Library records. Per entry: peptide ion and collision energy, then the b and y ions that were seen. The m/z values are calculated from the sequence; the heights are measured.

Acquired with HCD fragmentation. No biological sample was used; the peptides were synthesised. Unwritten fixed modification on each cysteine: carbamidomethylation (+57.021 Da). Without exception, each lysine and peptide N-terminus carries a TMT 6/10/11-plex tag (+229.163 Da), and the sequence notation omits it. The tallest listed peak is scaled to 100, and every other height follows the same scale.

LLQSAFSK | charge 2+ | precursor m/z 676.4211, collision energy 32
343.254 100 b1
376.276 25 y1
456.338 73 b2
463.308 35 y2
584.397 59 b3
610.376 40 y3
671.429 27 b4
681.413 32 y4
742.466 29 b5
768.445 66 y5
889.534 20 b6
896.504 54 y6
976.567 13 b7
1009.588 70 y7

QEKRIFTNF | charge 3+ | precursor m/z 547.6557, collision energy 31
120.081 100 Imm-F
166.086 71 y1
280.129 14 y2
358.229 14 b1
422.768 29 b3 2+
487.271 57 b2
500.819 14 b4 2+
577.848 100 y7 2+
642.369 29 y8 2+
681.419 43 b7 2+
738.440 100 b8 2+

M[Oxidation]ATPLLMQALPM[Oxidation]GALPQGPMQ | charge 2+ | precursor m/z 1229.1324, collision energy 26
147.076 2 y1
375.170 8 y3
432.191 16 y4
549.290 4 b3
657.302 100 y6
759.427 2 b5
770.387 10 y7
872.511 5 b6
898.445 2 y9
1003.552 4 b7
1131.610 4 b8
1142.533 26 y11
1202.647 11 b9
1255.617 2 y12
1315.732 47 b10
1559.820 2 b12
1687.878 3 b14
1800.962 14 b15

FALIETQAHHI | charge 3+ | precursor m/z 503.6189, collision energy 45
132.102 1 y1
269.161 32 y2
377.239 37 b1
406.220 8 y3
448.276 100 b2
477.257 3 y4
561.360 69 b3
674.444 10 b4
706.363 2 y6
803.486 3 b5

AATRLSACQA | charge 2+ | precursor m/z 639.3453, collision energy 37
218.114 36 y2
301.207 51 b1
371.742 7 b5 2+
372.244 31 b2
378.144 34 y3
415.258 22 b6 2+
450.777 20 b7 2+
473.292 16 b3
530.792 66 b8 2+
536.213 3 y5
594.821 100 b9 2+
629.393 7 b4
649.297 2 y6
805.398 7 y7
829.509 4 b6
900.546 8 b7
906.446 15 y8
977.483 39 y9
1060.577 5 b8

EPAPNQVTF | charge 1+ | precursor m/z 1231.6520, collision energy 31
359.213 77 b1
456.266 22 b2
527.303 100 b3
624.355 3 b4
705.357 45 y6
738.398 21 b5
776.394 5 y7
866.457 76 b6
873.446 62 y8
965.525 55 b7
1066.573 27 b8

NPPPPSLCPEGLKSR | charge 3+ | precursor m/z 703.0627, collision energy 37
175.119 15 y1
262.151 3 y2
344.213 100 b1
395.261 11 y5 2+
441.266 23 b2
508.309 20 y7 2+
588.324 8 y8 2+
644.866 7 y9 2+
688.382 8 y10 2+
736.908 28 y11 2+
785.435 79 y12 2+
789.514 7 y5
819.456 10 b6
833.961 47 y13 2+
882.487 53 y14 2+
918.557 4 y6
932.540 9 b7
1015.610 32 y7
1175.640 10 y8
1375.756 3 y10
1472.809 15 y11
1569.862 16 y12

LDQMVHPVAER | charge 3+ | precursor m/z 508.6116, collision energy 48
175.119 41 y1
286.164 2 y5 2+
304.162 4 y2
343.254 16 b1
375.199 17 y3
458.281 100 b2
474.267 16 y4
571.320 48 y5
586.340 94 b3
708.379 5 y6
717.380 26 b4
807.447 1 y7
816.449 3 b5

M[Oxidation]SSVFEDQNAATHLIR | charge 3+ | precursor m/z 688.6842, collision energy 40
175.119 60 y1
269.677 15 y4 2+
288.203 23 y2
320.200 5 y5 2+
377.206 15 b1
401.287 33 y3
464.238 10 b2
538.346 33 y4
551.270 68 b3
639.394 43 y5
650.338 100 b4
710.431 54 y6
781.468 42 y7
797.406 37 b5
895.511 35 y8
926.449 10 b6
1023.569 8 y9
1041.476 10 b7
1138.596 12 y10
1267.639 5 y11

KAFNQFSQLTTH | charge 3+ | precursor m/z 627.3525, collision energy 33
156.077 100 y1
257.124 36 y2
294.218 3 b1 2+
329.736 4 b2 2+
358.172 13 y3
403.270 6 b3 2+
460.292 9 b4 2+
471.256 4 y4
524.321 33 b5 2+
587.428 3 b1
597.855 31 b6 2+
641.371 35 b7 2+
658.465 2 b2
686.347 3 y6
705.401 87 b8 2+
761.943 38 b9 2+
812.467 20 b10 2+
833.415 1 y7
862.990 10 b11 2+
919.577 2 b4
1047.635 3 b5
1194.703 2 b6
1281.736 2 b7

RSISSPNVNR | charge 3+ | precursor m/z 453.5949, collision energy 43
175.119 81 y1
193.639 30 b1 2+
237.155 25 b2 2+
289.162 17 y2
293.697 3 b3 2+
300.167 20 y5 2+
337.213 12 b4 2+
380.729 61 b5 2+
386.271 6 b1
388.230 26 y3
429.256 11 b6 2+
473.303 10 b2
486.277 100 b7 2+
502.273 50 y4
535.811 5 b8 2+
586.387 3 b3
592.833 8 b9 2+
599.326 76 y5
673.419 4 b4
686.358 16 y6
760.451 5 b5
773.390 19 y7
886.474 7 y8
971.547 10 b7
973.506 6 y9

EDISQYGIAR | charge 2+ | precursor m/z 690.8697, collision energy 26
175.119 50 y1
246.156 5 y2
359.213 25 b1
416.262 5 y4
474.240 100 b2
579.325 8 y5
587.324 20 b3
674.356 12 b4
707.383 6 y6
794.416 23 y7
802.414 29 b5
907.500 86 y8
965.478 17 b6
1022.499 69 b7
1135.583 26 b8
1206.620 33 b9

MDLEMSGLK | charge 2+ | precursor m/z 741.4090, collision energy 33
361.211 35 b1
376.276 63 y1
476.238 100 b2
489.360 11 y2
546.381 27 y3
589.322 20 b3
633.413 31 y4
718.364 45 b4
764.454 33 y5
849.405 14 b5
893.496 15 y6
936.437 9 b6
993.458 9 b7
1006.580 28 y7
1106.542 10 b8
1121.607 14 y8

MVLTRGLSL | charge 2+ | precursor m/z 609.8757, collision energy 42
132.102 33 y1
219.134 79 y2
332.218 2 y3
361.211 100 b1
389.239 4 y4
415.760 34 b5 2+
444.270 12 b6 2+
460.279 94 b2
500.812 9 b7 2+
544.328 16 b8 2+
545.341 15 y5
573.363 75 b3
646.388 19 y6
674.411 27 b4
759.472 14 y7
830.512 1 b5
858.541 21 y8
887.533 2 b6